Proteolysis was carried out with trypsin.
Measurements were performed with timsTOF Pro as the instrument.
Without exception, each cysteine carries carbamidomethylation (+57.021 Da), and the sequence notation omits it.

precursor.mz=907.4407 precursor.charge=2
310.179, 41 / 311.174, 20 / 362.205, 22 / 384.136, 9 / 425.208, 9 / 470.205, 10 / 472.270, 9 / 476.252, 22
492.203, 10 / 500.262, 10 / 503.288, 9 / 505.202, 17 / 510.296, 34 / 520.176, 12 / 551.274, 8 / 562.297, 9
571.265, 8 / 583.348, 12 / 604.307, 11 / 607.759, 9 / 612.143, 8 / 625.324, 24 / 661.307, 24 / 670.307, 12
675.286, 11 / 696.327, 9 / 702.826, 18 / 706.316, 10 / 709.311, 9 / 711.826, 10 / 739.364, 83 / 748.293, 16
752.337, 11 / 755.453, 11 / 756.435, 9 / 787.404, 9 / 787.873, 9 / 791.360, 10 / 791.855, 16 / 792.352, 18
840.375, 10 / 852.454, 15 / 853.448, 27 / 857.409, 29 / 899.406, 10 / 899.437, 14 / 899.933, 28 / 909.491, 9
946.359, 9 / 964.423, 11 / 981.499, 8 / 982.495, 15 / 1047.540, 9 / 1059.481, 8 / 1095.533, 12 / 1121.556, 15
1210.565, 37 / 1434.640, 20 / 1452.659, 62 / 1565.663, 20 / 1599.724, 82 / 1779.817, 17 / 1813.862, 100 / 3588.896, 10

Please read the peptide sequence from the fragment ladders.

The 2+ precursor at m/z 907.4407 corresponds to a neutral mass of 1812.867 Da.

y series (read from the C-terminus; start 19.018, water plus a proton):
y2 310.179: +291.161 = tentatively K + Y, order unknown
y4 510.296: +200.117 = tentatively L/I + S, or T + V, order unknown
y5 625.324: +115.028 = D
y6 739.364: +114.040 = N
y7 852.454: +113.090 = L/I
y8 981.499: +129.045 = E
y9 1095.533: +114.034 = N
y10 1210.565: +115.032 = D
y12 1452.659: +242.094 = tentatively N + Q, order unknown
y13 1599.724: +147.065 = F
Last y ion to MH+: 214.15 = tentatively L/I + T, order unknown

b series, N-terminal end first, starting from the mass of a proton (1.007):
b? 362.205: +361.198 = a stretch that the mass alone does not identify
b? 476.252: +114.047 = N
b? 604.307: +128.055 = Q

From these steps alone: [214.15]FNQDNELND[200.117][291.161]. Read L as L or I.

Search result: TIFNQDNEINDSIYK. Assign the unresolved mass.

- TI: calculated 214.132, observed 214.15
- SI: calculated 200.116, observed 200.117
- YK: calculated 291.158, observed 291.161
Total: 1812.853 Da calculated, 1812.867 Da from the precursor.

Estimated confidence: 0.99
Annotated peaks: 310.18 -> y2; 362.21 -> b3; 476.25 -> b4; 505.20 -> internal FNQD; 510.30 -> y4; 604.31 -> b5; 625.32 -> y5; 661.31 -> y11-NH3^2; 739.36 -> y6; 791.36 -> y13-H2O^2; 791.86 -> y13-NH3^2; 792.35 -> y13-NH3^2 13C; 852.45 -> y7; 981.50 -> y8; 1095.53 -> y9; 1210.57 -> y10; 1434.64 -> y12-H2O; 1452.66 -> y12; 1599.72 -> y13; 1813.86 -> prec